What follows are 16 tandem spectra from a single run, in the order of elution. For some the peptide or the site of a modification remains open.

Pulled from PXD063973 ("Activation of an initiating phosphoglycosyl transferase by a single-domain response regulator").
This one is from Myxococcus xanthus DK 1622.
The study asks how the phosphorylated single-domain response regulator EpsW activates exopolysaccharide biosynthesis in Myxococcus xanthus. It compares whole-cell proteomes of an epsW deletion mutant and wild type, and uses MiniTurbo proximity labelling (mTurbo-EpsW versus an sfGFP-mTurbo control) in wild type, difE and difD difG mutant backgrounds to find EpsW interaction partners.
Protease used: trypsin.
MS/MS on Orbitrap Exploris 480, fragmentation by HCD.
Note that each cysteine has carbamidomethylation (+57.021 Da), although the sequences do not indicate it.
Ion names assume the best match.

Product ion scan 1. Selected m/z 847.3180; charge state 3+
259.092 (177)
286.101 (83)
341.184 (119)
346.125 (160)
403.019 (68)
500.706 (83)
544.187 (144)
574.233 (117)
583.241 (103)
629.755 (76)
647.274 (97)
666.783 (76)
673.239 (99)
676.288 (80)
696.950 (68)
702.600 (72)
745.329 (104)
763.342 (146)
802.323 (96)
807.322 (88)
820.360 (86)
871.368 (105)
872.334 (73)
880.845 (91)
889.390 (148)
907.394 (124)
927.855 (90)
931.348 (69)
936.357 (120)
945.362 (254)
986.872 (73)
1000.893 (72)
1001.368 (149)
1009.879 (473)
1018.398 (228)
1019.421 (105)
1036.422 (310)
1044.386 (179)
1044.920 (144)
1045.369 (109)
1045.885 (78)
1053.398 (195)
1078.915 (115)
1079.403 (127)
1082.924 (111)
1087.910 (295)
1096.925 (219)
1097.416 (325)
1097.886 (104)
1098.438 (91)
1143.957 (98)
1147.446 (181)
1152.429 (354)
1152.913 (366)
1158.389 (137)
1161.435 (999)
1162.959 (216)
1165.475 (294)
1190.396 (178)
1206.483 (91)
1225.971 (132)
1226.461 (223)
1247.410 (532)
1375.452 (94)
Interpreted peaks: 1161.435 [b22(2+)]; 1247.410 [y12]; 1009.879 [b19(2+)]; 1152.913 [b22-NH3(2+)]; 1152.429 [b22-H2O(2+)]; 1036.422 [b10]; 1087.910 [b21-H2O(2+)]; 1165.475 [b11]; 945.362 [b18(2+)]; 1096.925 [b21(2+)]; 1053.398 [b20(2+)]; 1147.446 [b11-H2O]; 1044.386 [b20-H2O(2+)]; 1190.396 [y11]; 259.092 [EE internal]; 346.125 [SEE internal]; 1001.368 [b19-NH3(2+)]; 889.390 [b9-H2O]; 763.342 [b7]; 1225.971 [b23(2+)]; 907.394 [b9]; 936.357 [b18-H2O(2+)]; 574.233 [b11-H2O(2+)]; 1019.421 [b10-NH3]; 745.329 [b7-H2O]; 583.241 [b11(2+)]; 647.274 [b12(2+)]; 1375.452 [y13]; 880.845 [b17(2+)]; 807.322 [b16-H2O(2+)]; 820.360 [b8]; 666.783 [b13-H2O(2+)]; 872.334 [b17-NH3(2+)]
Best hit: EGGFRSEGSEEQGGDSEEESSEEA plus a sodium ion in place of a proton (+21.982 Da), site not determined
P(correct): 0.90
Protein: Small ribosomal subunit protein bS6 (rpsF, Q1D291); Precursor neutral mass: 2538.932 Da

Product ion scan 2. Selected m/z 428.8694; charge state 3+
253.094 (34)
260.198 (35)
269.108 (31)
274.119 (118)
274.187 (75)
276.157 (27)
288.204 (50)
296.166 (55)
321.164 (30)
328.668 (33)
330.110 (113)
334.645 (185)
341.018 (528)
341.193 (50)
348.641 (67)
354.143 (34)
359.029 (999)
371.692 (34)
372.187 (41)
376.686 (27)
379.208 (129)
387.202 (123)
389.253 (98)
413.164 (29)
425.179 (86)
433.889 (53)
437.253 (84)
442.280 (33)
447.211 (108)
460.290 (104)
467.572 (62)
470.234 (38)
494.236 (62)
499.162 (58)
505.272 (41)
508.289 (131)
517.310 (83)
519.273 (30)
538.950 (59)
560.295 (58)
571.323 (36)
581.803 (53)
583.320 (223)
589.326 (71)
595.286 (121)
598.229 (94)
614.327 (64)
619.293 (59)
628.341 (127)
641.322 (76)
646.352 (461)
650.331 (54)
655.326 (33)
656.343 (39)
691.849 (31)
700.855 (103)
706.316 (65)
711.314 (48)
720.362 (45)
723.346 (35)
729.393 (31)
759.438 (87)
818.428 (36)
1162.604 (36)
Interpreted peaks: 646.352 [y6]; 628.341 [y6-H2O]; 460.290 [y4]; 389.253 [y3]; 425.179 [b4]; 589.326 [y5]; 348.641 [b7(2+)]; 288.204 [y2]; 571.323 [y5-H2O]; 354.143 [b3]; 253.094 [b2]; 442.280 [y4-H2O]; 729.393 [y7]; 413.164 [b8(2+)]
Best hit: HDTAMT[Dehydrated]GEATLR
P(correct): 0.85
Precursor error: -5.0 ppm; Precursor neutral mass: 1283.586 Da

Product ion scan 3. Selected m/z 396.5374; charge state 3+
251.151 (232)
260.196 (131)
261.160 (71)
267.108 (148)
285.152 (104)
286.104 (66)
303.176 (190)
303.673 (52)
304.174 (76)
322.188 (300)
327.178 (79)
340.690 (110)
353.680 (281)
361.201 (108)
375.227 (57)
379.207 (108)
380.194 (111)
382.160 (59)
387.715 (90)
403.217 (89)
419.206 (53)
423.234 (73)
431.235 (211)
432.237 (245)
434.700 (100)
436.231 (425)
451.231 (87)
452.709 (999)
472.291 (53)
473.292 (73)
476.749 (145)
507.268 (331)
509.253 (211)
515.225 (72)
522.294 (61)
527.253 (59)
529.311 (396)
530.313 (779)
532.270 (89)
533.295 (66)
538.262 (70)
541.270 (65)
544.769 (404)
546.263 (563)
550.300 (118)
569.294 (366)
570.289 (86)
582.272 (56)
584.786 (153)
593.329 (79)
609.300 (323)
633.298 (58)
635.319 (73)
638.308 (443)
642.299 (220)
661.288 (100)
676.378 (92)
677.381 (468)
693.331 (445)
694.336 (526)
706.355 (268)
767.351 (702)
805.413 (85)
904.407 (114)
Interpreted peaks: 452.709 [y8(2+)]; 767.351 [y7]; 638.308 [y6]; 436.231 [y4]; 544.769 [y10(2+)]; 507.268 [y5]; 322.188 [y2]; 509.253 [y9(2+)]; 550.300 [b5]; 904.407 [y8]; 380.194 [LHE internal]; 361.201 [y3-H2O]; 379.207 [y3]; 451.231 [ALHE internal]; 419.206 [y4-NH3]
Best hit: VALHEMAGGFR
P(correct): 0.99
Precursor error: -1.1 ppm; Protein: DUF2378 family protein (MXAN_0658, Q1DEJ7); Precursor neutral mass: 1186.590 Da

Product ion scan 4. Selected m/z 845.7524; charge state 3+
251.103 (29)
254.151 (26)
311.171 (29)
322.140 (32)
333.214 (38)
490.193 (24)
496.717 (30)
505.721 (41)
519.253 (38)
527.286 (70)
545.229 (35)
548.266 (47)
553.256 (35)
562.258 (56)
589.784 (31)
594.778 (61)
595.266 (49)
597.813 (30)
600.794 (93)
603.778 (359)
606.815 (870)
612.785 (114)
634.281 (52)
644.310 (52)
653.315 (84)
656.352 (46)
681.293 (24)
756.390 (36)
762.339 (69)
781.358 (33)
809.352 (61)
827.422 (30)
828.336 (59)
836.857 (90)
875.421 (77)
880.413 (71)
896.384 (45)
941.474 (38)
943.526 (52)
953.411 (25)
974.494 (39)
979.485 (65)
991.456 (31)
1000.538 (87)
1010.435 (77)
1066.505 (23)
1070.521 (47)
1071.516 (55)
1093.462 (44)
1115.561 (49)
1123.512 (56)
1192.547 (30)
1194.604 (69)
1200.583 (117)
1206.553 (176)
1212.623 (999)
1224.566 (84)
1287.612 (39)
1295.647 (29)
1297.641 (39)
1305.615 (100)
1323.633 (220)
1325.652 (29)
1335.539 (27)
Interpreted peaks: 1212.623 [y12]; 606.815 [y12(2+)]; 603.778 [b14-H2O(2+)]; 1323.633 [b15]; 1206.553 [b14-H2O]; 612.785 [b14(2+)]; 1305.615 [b15-H2O]; 1000.538 [y10]; 653.315 [b15-H2O(2+)]; 1224.566 [b14]; 1010.435 [b12]; 880.413 [b20-NH3(2+)]; 1194.604 [y12-H2O]; 809.352 [b9]; 1123.512 [b13]; 562.258 [b13(2+)]; 943.526 [y9]; 1115.561 [y11]; 548.266 [b6-H2O]; 656.352 [y13(2+)]; 896.384 [b10]; 505.721 [b12(2+)]; 333.214 [y3]; 553.256 [b13-H2O(2+)]; 781.358 [a9]; 597.813 [y12-H2O(2+)]; 496.717 [b12-H2O(2+)]; 953.411 [b11]; 681.293 [b7]
Best hit: GSAVNHDGASGGLTVPN[Deamidated]GPSQQAVVSK
P(correct): 0.90
Precursor error: -0.3 ppm; Protein: Polyketide synthase type I (MXAN_4526, Q1D3S9); Precursor neutral mass: 2534.235 Da

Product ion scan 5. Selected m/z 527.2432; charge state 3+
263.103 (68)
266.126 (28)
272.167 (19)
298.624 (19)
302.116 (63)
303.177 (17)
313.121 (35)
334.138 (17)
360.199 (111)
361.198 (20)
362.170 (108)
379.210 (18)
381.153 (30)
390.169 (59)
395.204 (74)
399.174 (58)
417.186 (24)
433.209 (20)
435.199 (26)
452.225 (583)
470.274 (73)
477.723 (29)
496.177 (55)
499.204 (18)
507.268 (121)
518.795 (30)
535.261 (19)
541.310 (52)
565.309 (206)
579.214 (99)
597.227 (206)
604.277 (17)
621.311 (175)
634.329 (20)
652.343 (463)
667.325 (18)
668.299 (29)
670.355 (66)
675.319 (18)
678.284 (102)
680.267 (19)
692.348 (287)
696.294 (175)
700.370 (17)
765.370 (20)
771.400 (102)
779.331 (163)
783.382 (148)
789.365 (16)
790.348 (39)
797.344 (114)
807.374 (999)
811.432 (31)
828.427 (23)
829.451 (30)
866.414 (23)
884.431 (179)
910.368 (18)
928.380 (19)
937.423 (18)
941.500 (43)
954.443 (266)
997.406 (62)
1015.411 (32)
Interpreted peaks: 452.225 [y4]; 652.343 [y6]; 597.227 [b6]; 565.309 [y5]; 884.431 [y8]; 696.294 [b7]; 779.331 [b8-H2O]; 783.382 [y7]; 797.344 [b8]; 678.284 [b7-H2O]; 579.214 [b6-H2O]; 395.204 [y3]; 997.406 [b10-H2O]; 390.169 [b8-H2O(2+)]; 399.174 [b8(2+)]; 496.177 [b5]; 1015.411 [b10]; 381.153 [b4]; 668.299 [a7]; 266.126 [b3]; 435.199 [y4-NH3]; 866.414 [y8-H2O]; 765.370 [y7-H2O]; 433.209 [TVTM internal]; 634.329 [y6-H2O]; 928.380 [b9]; 910.368 [b9-H2O]; 499.204 [b10-H2O(2+)]
Best hit: GHADDTVTMSLGYGR
P(correct): 0.99
Precursor error: -1.2 ppm; Protein: Molybdopterin oxidoreductase, iron-sulfur binding subunit (MXAN_6079, Q1CZF9); Precursor neutral mass: 1578.708 Da

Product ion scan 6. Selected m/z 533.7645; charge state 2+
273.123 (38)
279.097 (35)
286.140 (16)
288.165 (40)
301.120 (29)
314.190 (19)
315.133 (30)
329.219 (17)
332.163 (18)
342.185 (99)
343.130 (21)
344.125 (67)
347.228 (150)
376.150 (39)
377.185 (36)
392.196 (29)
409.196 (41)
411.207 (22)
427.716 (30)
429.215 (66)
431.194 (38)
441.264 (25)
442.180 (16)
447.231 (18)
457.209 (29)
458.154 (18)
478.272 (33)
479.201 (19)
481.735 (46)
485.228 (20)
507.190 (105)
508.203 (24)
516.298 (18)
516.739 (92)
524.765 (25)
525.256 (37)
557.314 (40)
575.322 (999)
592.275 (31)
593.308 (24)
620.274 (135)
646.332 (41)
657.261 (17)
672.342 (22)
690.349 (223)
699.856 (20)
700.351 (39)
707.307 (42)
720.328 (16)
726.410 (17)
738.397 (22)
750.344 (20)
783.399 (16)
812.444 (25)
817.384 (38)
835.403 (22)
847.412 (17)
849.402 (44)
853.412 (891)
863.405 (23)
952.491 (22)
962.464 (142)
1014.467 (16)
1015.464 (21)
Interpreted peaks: 575.322 [y5]; 853.412 [y7]; 690.349 [y6]; 347.228 [y3]; 507.190 [YDPM internal]; 342.185 [PMI internal]; 344.125 [DPM internal]; 429.215 [PMIS internal]; 288.165 [y5(2+)]; 557.314 [y5-H2O]; 376.150 [YDP internal]; 525.256 [precursor-NH3(2+)]; 377.185 [b3]; 279.097 [YD internal]; 478.272 [y4]; 457.209 [DPMI internal]; 524.765 [precursor-H2O(2+)]; 835.403 [y7-H2O]; 672.342 [y6-H2O]; 332.163 [MIS internal]; 329.219 [y3-H2O]
Best hit: NVYDPMISK
P(correct): 0.99
Precursor error: -1.9 ppm; Protein: Propionyl-CoA carboxylase, alpha subunit (pccA, Q1DDA2); Precursor neutral mass: 1065.514 Da

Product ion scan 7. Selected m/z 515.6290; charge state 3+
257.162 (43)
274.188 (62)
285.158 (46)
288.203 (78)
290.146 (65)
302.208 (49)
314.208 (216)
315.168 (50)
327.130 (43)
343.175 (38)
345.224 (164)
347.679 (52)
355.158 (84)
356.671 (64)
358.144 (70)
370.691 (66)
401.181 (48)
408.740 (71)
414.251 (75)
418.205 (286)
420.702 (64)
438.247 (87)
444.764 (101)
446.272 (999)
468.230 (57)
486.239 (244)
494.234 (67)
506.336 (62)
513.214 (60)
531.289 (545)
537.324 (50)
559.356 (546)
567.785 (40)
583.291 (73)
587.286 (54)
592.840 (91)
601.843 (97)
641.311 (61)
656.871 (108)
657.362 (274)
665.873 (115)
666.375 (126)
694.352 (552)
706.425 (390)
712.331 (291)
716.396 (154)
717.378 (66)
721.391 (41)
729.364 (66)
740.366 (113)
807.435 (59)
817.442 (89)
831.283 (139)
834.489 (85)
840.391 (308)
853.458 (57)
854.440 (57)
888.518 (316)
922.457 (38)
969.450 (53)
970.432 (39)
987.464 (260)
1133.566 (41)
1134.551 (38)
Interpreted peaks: 888.518 [y8]; 657.362 [b6]; 716.396 [y13(2+)]; 666.375 [y12(2+) 13C]; 665.873 [y12(2+)]; 656.871 [y12-H2O(2+)]; 444.764 [y8(2+)]; 601.843 [y11(2+)]; 592.840 [y11-H2O(2+)]; 506.336 [y4]; 537.324 [y10(2+)]
Best hit: LTQEGKPGLDIFVK
P(correct): 0.85
Precursor error: +2.7 ppm; Protein: CRISPR-associated protein, Csd3 family (csd3, Q1CWU3); Precursor neutral mass: 1543.865 Da

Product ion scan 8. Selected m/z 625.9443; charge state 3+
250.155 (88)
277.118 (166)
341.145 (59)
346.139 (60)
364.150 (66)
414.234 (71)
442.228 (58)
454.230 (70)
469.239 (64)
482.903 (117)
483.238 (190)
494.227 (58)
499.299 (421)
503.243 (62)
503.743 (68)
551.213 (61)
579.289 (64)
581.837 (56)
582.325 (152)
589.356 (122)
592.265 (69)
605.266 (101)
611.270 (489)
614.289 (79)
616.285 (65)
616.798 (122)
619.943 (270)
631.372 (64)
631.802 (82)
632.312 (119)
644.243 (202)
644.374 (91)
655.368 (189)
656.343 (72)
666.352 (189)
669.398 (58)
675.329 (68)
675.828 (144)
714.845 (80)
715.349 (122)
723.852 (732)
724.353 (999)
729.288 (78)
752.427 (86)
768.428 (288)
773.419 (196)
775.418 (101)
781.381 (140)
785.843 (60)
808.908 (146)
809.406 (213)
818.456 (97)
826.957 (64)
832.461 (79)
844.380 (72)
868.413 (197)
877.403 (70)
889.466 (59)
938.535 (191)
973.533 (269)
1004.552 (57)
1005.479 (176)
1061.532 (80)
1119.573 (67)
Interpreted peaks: 619.943 [precursor-H2O(3+)]; 589.356 [y5]; 775.418 [y7]; 844.380 [y17(2+)]; 592.265 [y18(3+)]; 494.227 [b5]
Best hit: TSTGFGPGGATEADVALMR + a calcium ion in place of two protons (+37.947 Da) (site open)
P(correct): 0.40
Precursor neutral mass: 1874.811 Da

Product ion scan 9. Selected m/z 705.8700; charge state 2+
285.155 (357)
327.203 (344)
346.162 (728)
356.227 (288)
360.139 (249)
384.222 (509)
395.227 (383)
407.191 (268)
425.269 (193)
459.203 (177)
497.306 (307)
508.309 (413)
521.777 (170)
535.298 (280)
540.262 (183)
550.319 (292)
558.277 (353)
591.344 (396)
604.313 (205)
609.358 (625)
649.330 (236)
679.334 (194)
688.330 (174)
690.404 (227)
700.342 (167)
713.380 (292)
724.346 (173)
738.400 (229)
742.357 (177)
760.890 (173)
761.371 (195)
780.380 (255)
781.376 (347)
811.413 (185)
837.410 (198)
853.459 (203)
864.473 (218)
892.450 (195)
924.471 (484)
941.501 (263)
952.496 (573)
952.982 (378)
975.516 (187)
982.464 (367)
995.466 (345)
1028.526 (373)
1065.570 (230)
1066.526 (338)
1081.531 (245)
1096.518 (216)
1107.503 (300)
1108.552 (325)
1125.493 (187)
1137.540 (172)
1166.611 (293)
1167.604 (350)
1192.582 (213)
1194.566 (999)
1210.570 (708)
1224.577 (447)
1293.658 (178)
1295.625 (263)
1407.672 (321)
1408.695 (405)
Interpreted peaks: 1194.566 [y11-H2O]; 346.162 [y3]; 609.358 [PSPILT internal]; 952.496 [b9]; 508.309 [PSPIL internal]; 395.227 [PSPI internal]; 558.277 [b5]; 1167.604 [b11 13C]; 1166.611 [b11]; 360.139 [EET internal]; 1065.570 [b10]; 738.400 [y7-H2O]; 853.459 [y8]; 540.262 [b5-H2O]; 1293.658 [y12-H2O]; 459.203 [VEET internal]; 742.357 [b7]; 724.346 [b7-H2O]
Best hit: VVEETPSPILTPE
P(correct): 0.75
Precursor neutral mass: 1409.725 Da

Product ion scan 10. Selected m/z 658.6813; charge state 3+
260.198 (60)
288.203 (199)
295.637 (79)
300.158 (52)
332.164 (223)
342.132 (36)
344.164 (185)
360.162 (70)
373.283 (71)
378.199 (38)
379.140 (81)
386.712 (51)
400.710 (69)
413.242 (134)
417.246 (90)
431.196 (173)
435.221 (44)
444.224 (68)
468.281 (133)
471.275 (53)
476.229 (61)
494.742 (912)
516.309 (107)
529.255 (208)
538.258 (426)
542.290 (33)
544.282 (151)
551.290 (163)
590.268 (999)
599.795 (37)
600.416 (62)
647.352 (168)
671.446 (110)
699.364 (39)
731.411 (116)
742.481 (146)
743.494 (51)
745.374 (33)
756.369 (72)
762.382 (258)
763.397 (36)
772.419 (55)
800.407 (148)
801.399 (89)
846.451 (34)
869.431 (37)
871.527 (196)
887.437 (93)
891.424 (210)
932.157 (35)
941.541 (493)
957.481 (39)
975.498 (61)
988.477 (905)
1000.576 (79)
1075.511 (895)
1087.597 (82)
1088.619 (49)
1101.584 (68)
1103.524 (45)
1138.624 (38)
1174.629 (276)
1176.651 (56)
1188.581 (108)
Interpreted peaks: 590.268 [b5]; 1174.629 [y11]; 871.527 [y8]; 344.164 [b6(2+)]; 800.407 [b7]; 742.481 [y7]; 671.446 [y6]; 887.437 [b8]; 1087.597 [y10]; 295.637 [b5(2+)]; 1000.576 [y9]; 373.283 [y3]; 400.710 [b7(2+)]; 444.224 [b8(2+)]; 600.416 [y5]; 476.229 [b4]; 260.198 [y2]; 1103.524 [b10]; 435.221 [b8-H2O(2+)]; 869.431 [b8-H2O]
Best hit: RN[Deamidated]GFNPLSSEEAANILIK
P(correct): 0.95
Precursor error: +0.1 ppm; Protein: Uncharacterized protein (MXAN_7390, Q1CVS6); Precursor neutral mass: 1973.022 Da

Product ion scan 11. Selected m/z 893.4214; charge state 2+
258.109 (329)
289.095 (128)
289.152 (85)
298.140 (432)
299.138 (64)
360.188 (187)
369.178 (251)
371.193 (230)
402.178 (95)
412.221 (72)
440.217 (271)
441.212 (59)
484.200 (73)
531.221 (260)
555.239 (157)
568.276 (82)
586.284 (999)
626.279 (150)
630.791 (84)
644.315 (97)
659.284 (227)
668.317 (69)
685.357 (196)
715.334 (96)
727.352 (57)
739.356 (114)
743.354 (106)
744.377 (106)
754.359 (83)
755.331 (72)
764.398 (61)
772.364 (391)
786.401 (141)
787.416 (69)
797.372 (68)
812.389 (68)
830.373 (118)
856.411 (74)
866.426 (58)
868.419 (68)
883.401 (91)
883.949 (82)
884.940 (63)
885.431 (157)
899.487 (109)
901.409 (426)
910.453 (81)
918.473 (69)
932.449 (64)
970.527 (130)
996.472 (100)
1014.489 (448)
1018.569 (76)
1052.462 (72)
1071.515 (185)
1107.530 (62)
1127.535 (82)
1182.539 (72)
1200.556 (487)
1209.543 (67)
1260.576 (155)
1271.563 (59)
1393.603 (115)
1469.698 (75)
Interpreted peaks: 586.284 [y6]; 1200.556 [b11]; 1014.489 [b9]; 298.140 [PEA internal]; 901.409 [b8]; 772.364 [b7]; 258.109 [b3]; 440.217 [PEAAA internal]; 531.221 [b5]; 369.178 [PEAA internal]; 371.193 [b4]; 659.284 [b6]; 360.188 [y4]; 1071.515 [b10]; 885.431 [y9]; 289.095 [CQ internal]; 744.377 [a7]; 996.472 [b9-H2O]; 715.334 [y7]; 402.178 [LCQ internal]; 883.401 [b8-H2O]; 289.152 [y3]; 754.359 [b7-H2O]; 568.276 [y6-H2O]; 1182.539 [b11-H2O]; 755.331 [b7-NH3]
Best hit: DAALCQLELGEPEAAAQ
P(correct): 0.99
Precursor error: +1.8 ppm; Protein: Tetratricopeptide repeat protein (MXAN_3218, Q1D7F6); Precursor neutral mass: 1784.828 Da

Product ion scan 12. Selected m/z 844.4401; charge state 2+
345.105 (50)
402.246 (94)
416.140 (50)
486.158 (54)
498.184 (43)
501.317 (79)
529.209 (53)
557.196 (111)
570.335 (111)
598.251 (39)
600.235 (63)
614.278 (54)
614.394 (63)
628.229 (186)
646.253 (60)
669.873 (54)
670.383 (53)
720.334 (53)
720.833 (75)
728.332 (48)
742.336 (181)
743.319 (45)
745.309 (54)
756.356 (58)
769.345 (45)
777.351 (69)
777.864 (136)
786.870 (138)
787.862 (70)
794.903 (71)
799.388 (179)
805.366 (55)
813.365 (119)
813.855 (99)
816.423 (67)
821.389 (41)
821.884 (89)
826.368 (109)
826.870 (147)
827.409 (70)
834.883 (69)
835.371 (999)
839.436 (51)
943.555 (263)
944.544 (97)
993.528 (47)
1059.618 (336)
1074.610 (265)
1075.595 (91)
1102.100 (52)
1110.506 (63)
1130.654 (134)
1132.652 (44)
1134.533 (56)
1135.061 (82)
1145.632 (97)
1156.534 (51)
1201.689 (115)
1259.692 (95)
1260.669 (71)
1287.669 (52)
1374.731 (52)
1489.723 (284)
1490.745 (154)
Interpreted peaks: 1489.723 [y13]; 1074.610 [y9]; 943.555 [y8]; 826.368 [b8-H2O]; 1145.632 [y10]; 402.246 [y3]; 501.317 [y4]; 794.903 [y14(2+)]; 1260.669 [y11]; 614.394 [y5]; 745.309 [b7]; 614.278 [b6]; 416.140 [NDN[Deamidated]A internal]; 345.105 [NDN[Deamidated] internal]
Best hit: VVNDN[Deamidated]AMVTELVLNR
P(correct): 0.60
Other candidates: VVN[Deamidated]DNAMVTELVLNR (0.40)
Protein: Dihydroorotase (pyrC, Q1D6L8); Precursor neutral mass: 1686.866 Da

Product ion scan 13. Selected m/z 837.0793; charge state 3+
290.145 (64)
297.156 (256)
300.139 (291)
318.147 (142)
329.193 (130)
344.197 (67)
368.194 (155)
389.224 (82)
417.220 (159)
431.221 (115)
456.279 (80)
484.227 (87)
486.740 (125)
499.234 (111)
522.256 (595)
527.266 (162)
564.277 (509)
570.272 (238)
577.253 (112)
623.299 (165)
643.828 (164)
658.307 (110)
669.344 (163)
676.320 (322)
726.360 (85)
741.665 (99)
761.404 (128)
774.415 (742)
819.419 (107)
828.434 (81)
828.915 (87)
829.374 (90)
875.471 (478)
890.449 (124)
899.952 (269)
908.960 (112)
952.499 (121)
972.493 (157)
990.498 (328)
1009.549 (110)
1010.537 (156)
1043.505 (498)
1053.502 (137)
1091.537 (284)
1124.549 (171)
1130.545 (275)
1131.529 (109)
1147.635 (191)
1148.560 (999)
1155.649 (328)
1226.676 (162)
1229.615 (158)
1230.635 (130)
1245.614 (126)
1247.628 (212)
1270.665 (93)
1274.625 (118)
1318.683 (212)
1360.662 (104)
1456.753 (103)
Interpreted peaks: 1148.560 [y10]; 774.415 [y6]; 564.277 [y4]; 1043.505 [b10]; 875.471 [y7]; 990.498 [y8]; 676.320 [b6]; 300.139 [b3-H2O]; 1091.537 [y9]; 1130.545 [y10-H2O]; 297.156 [PAQ internal]; 1318.683 [y12]; 1247.628 [y11]; 417.220 [b4]; 1229.615 [y11-H2O]; 972.493 [y8-H2O]; 368.194 [PAQA internal]; 318.147 [b3]; 486.740 [y8-H2O(2+)]; 577.253 [b5]; 658.307 [b6-H2O]; 1131.529 [y10-NH3]; 1360.662 [b13]; 389.224 [a4]
Best hit: MSVVCVPAQAM[Oxidation]AVGTDTPLPEYR isolated at M+1
P(correct): 0.90
Protein: Universal stress family protein (MXAN_7164, Q1CWE6); Precursor neutral mass: 2508.216 Da (M+1 peak)

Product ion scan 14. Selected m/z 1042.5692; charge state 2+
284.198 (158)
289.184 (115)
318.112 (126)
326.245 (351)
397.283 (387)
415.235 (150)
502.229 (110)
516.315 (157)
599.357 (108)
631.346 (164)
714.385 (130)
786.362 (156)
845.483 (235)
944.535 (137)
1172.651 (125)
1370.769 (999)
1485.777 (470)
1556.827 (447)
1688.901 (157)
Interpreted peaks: 1370.769 [y13]; 1485.777 [y14]; 1556.827 [y15]; 397.283 [b4]; 326.245 [b3]; 845.483 [y8]; 631.346 [y6]; 284.198 [VLA internal]; 516.315 [y5]; 415.235 [VLAM internal]; 944.535 [y9]; 714.385 [b7]; 318.112 [MAD internal]; 1172.651 [y11]; 289.184 [y3]; 599.357 [b6]
Best hit: LVLAMADPTDLVTLDQVAAK
P(correct): 0.99
Precursor error: +0.2 ppm; Protein: General secretory system II protein E, N-terminal domain protein (MXAN_1090, Q1DDC3); Precursor neutral mass: 2083.124 Da

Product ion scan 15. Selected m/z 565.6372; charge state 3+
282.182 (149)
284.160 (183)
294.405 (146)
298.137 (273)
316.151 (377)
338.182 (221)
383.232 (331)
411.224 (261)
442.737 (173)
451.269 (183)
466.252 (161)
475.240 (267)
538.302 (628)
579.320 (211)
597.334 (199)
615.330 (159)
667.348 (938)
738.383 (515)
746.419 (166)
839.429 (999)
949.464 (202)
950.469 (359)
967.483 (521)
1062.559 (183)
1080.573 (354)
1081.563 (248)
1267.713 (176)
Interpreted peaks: 839.429 [y7]; 667.348 [y5]; 538.302 [y4]; 967.483 [y8]; 738.383 [y6]; 316.151 [b3]; 950.469 [y8-NH3]; 1080.573 [y9]; 298.137 [b3-H2O]; 475.240 [y8-H2O(2+)]; 411.224 [b4-H2O]; 338.182 [y2]; 949.464 [y8-H2O]; 597.334 [b6-H2O]; 451.269 [y3]; 1062.559 [y9-H2O]; 615.330 [b6]
Best hit: DVTLSVLQTAESLYR
P(correct): 0.99
Precursor error: +0.7 ppm; Protein: adenosine deaminase (add, Q1DC52); Precursor neutral mass: 1693.890 Da

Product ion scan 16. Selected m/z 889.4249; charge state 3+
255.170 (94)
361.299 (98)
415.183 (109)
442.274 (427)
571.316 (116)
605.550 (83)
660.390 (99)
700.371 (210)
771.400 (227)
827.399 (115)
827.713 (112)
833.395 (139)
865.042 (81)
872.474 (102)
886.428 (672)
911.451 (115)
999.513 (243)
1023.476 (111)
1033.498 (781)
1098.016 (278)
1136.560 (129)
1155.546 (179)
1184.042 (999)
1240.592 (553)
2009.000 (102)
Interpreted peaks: 1184.042 [y22(2+)]; 1033.498 [y19(2+)]; 886.428 [y8]; 1240.592 [y23(2+)]; 442.274 [y4]; 1098.016 [y20(2+)]; 999.513 [y9]; 771.400 [y7]; 700.371 [y6]; 1155.546 [y21(2+)]; 833.395 [y15(2+)]; 571.316 [y5]; 911.451 [y17(2+)]; 827.399 [b8-H2O]; 415.183 [IGDE internal]
Best hit: SVIGDEPFGVLLGDDMIDAEEPGIR + a sodium ion in place of a proton (+21.982 Da) (site open)
P(correct): 0.90
Protein: UTP--glucose-1-phosphate uridylyltransferase (galU, Q1DCE1); Precursor neutral mass: 2665.253 Da